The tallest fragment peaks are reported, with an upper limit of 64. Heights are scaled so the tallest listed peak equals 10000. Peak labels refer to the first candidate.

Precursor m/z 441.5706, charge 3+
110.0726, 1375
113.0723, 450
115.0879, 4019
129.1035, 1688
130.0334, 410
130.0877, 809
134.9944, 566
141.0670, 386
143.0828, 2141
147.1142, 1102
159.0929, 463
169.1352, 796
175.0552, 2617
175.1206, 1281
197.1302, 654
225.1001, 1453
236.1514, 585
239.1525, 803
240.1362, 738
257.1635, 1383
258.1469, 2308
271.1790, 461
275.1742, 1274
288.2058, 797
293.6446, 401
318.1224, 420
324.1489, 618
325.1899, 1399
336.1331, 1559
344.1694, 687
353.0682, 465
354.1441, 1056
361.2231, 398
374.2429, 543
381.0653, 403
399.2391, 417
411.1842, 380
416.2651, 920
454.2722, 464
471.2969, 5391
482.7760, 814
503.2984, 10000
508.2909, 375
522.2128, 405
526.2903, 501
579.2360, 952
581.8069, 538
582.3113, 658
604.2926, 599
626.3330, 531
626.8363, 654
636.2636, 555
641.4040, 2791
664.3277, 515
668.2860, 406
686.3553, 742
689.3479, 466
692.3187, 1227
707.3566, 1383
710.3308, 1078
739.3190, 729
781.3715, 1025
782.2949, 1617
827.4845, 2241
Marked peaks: 147.1142 is y1 +K; 275.1742 is y2 +Q; 374.2429 is y3 +V; 471.2969 is y4 +P; 236.1514 is y4 2+; 641.4040 is y6 +GL; 827.4845 is y7 +W; 482.7760 is y8 2+ +H; 526.2903 is y9 2+ +S; 626.3330 is y11 2+ +AE; 143.0828 is b2 +AA; 739.3190 is b7; 129.1035 is y1-H2O; 130.0877 is y1-NH3; 257.1635 is y2-H2O; 258.1469 is y2-NH3; 454.2722 is y4-NH3; 581.8069 is y10-H2O 2+; 115.0879 is a2; 325.1899 is int. PVQ; 336.1331 is int. ESH-H2O; 354.1441 is int. ESH; 411.1842 is int. SHW; 110.0726 is imm. H; 159.0929 is imm. W; 582.3113 is y10-H2O 2+ iso1; 626.8363 is y11 2+ iso1
Candidate: AAESHWGLPVQK
Conf.: 0.99
PTMs: none | Elemental formula: C60H91N17O17 | Calculated mass: 1321.6779 Da | Precursor mass error: +9.1 ppm | Cleavages seen: 11 of 11 | Taxon: Homo sapiens | Measured neutral mass: 1321.690 Da

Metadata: Derived from Homo sapiens. enzyme=trypsin. MS/MS fragmentation: HCD.